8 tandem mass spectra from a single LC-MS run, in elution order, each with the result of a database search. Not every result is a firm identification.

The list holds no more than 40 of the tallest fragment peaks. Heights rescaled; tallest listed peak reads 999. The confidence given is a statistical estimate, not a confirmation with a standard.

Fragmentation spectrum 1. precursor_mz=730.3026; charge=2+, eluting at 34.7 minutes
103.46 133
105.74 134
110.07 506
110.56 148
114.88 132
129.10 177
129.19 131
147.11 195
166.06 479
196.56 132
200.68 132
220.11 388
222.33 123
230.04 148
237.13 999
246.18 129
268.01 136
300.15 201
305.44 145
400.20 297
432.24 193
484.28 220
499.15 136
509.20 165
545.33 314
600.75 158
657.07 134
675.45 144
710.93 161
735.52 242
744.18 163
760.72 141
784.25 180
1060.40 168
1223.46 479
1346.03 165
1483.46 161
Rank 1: VHYYLC(cam)DC(cam)SDK, probability 99%
Elemental formula: C62H90N16O21S2
Cleavages seen: 5 of 10
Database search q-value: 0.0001
Protein match: Short chain dehydrogenase/reductase family 16C, member 5a (SDR16C5, A0A671UCR4)
Protein's organism: Sparus aurata
Neutral mass: 1458.591 Da
Order not shown by the fragments: V1-H2, Y4-L5, C6-D7, C8-D10
Peak identities:
110.07: immonium H
129.10: y_1-H2O
147.11: y_1
237.13: b_2
400.20: b_3
509.20: y_4
784.25: y_6
1060.40: y_8
1223.46: y_9

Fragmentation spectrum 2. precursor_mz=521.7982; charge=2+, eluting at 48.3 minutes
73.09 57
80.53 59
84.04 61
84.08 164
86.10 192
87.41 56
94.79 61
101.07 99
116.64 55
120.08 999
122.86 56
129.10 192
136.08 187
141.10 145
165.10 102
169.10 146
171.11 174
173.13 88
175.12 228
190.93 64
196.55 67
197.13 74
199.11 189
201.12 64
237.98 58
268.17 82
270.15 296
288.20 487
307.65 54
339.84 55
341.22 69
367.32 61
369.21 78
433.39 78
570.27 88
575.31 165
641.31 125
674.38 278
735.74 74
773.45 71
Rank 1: TPAVVTADLR, probability 99%
Elemental formula: C45H79N13O15
Cleavages seen: 6 of 9
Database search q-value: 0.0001
Protein match: Electron transfer flavoprotein subunit beta (ETFB, A0A671Y1S7)
Protein's organism: Sparus aurata
Neutral mass: 1041.582 Da
Order not shown by the fragments: T1-P2, T6-D8
Peak identities:
86.10: immonium L/I
171.11: a_2
175.12: y_1
199.11: b_2
268.17: PAV internal
270.15: b_3
288.20: y_2
341.22: a_4
369.21: b_4
575.31: y_5
674.38: y_6
773.45: y_7

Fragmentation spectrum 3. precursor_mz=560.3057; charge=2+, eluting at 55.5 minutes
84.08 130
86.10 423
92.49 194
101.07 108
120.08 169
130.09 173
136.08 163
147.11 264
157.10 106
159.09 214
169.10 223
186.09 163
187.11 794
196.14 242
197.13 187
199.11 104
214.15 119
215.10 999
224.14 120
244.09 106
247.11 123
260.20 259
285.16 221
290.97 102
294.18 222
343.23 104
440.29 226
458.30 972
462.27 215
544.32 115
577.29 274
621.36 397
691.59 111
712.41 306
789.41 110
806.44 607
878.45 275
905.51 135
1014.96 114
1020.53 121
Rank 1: VDVGQYPTIK, probability 99%
Elemental formula: C51H82N12O16
Cleavages seen: 7 of 9
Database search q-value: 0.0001
Protein match: Maleylacetoacetate isomerase (GSTZ1, A0A671U9Y0)
Protein's organism: Sparus aurata
Neutral mass: 1118.597 Da
Order not shown by the fragments: G4-Q5, P7-T8
Peak identities:
84.08: immonium K-NH3
86.10: immonium L/I
101.07: immonium Q
130.09: y_1-NH3
136.08: immonium Y
147.11: y_1
157.10: VG internal
186.09: GQ internal
187.11: a_2
199.11: PT internal
215.10: b_2
260.20: y_2
285.16: VGQ internal
343.23: y_3-H2O
440.29: y_4-H2O
458.30: y_4
621.36: y_5
789.41: y_7-NH3
806.44: y_7
905.51: y_8
1020.53: y_9

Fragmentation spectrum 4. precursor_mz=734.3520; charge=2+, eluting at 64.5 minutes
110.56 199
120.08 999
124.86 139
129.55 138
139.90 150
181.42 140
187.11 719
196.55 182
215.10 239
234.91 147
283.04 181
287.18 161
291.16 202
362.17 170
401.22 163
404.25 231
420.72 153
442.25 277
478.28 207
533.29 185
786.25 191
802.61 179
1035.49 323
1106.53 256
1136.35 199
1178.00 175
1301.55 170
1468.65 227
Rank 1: DVFANGETTELSGK, probability 90%
Elemental formula: C62H98N16O25
Cleavages seen: 6 of 13
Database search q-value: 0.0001
Protein match: Dehydrogenase/reductase (SDR family) member 1 (DHRS1, A0A671XF69)
Protein's organism: Sparus aurata
Neutral mass: 1466.689 Da
Order not shown by the fragments: D1-V2, N5-T9, S12-K14
Peak identities:
120.08: immonium F
187.11: a_2
215.10: b_2
291.16: y_3
362.17: b_3
404.25: y_4
533.29: y_5
1035.49: y_10
1106.53: y_11

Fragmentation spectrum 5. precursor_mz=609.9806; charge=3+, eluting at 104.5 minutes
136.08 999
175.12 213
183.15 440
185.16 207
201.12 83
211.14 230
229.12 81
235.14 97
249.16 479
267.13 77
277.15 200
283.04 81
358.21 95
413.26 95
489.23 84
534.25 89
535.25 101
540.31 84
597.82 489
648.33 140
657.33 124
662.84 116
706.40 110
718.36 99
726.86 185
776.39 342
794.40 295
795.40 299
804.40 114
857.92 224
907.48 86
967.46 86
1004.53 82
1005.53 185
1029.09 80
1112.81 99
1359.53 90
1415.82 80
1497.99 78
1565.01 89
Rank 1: IYVEEPIYDEFVRR, probability 90%
Elemental formula: C85H126N20O25
Cleavages seen: 6 of 13
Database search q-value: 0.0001
Protein match: Aldehyde dehydrogenase 1 family, member A2 (ALDH1A2, A0A671YRP8)
Protein's organism: Sparus aurata
Neutral mass: 1826.920 Da
Order not shown by the fragments: P6-D9, E10-R13
Peak identities:
136.08: immonium Y
175.12: y_1
183.15: PI-CO internal
201.12: VE-CO internal
211.14: PI internal
229.12: VE internal
249.16: a_2
277.15: b_2
358.21: b_3-H2O
413.26: y_3-NH3
489.23: PIYD internal
597.82: y_9++
706.40: y_5
726.86: y_11++
776.39: y_12++
804.40: y_6-NH3
857.92: y_13++
967.46: y_7-NH3

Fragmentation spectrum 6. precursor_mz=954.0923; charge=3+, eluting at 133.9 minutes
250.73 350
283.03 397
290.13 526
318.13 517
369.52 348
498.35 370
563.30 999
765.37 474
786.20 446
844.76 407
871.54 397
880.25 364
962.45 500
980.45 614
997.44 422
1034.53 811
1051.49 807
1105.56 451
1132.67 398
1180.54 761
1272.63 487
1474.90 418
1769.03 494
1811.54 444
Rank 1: MWTTNGTQADWMC(cam)LLANTSDGPPHR, probability 60%
Neutral mass: 2859.255 Da
Peak identities:
290.13: a_2
318.13: b_2
563.30: y_5
765.37: y_7
962.45: y_9-H2O
980.45: y_9
1051.49: y_10

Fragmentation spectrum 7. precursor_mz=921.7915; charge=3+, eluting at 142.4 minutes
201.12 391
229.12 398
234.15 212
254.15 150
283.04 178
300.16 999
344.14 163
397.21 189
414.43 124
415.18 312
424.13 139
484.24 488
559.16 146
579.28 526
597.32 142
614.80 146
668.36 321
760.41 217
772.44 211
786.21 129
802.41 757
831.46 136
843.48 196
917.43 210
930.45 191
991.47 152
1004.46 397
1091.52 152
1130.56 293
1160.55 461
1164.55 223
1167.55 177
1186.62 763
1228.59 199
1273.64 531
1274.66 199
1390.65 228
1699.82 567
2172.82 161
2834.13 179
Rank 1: ALC(cam)GLTEAAAQAAYLVGVSDPNSTAGQK, probability 60%
Neutral mass: 2762.353 Da
Peak identities:
802.41: y_8
917.43: y_9
930.45: y_19-NH3++
1004.46: y_10
1160.55: y_12
1228.59: b_13

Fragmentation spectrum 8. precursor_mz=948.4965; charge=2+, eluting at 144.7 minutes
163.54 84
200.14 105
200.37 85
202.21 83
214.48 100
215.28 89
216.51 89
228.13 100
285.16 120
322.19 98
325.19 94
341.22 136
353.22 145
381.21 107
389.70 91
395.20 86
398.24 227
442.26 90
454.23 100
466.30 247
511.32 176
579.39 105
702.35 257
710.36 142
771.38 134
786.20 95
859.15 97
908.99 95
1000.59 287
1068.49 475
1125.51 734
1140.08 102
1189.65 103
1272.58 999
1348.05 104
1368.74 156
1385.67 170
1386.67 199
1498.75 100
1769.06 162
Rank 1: LGLNLLFGPC(cam)TPYQFR, probability 90%
Elemental formula: C89H134N22O22S
Cleavages seen: 7 of 15
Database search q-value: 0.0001
Protein match: Flavin-containing monooxygenase (LOC115592073, A0A671V0K1)
Protein's organism: Sparus aurata
Neutral mass: 1894.978 Da
Order not shown by the fragments: L1-N4, P9-T11, P12-Q14, F15-R16
Peak identities:
200.14: LN-CO internal
228.13: LN internal
285.16: GLN internal
322.19: y_2
341.22: LNL internal
381.21: b_4-NH3
398.24: b_4
511.32: b_5
710.36: y_5
1068.49: y_8
1125.51: y_9
1272.58: y_10
1385.67: y_11
1386.67: y_11 M+1
1498.75: y_12

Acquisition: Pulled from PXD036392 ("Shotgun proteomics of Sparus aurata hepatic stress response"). In terms of species, the sample is from Sparus aurata. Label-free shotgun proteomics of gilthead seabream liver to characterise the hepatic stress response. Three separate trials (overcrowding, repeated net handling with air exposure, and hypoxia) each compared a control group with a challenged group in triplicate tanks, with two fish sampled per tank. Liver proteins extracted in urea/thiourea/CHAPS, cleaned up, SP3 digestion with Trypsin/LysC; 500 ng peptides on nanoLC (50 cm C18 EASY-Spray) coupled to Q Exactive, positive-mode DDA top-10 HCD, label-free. Experimental condition: material: liver; trial: net handling; time: 45 days. The protease used was trypsin. Data acquired on Q Exactive.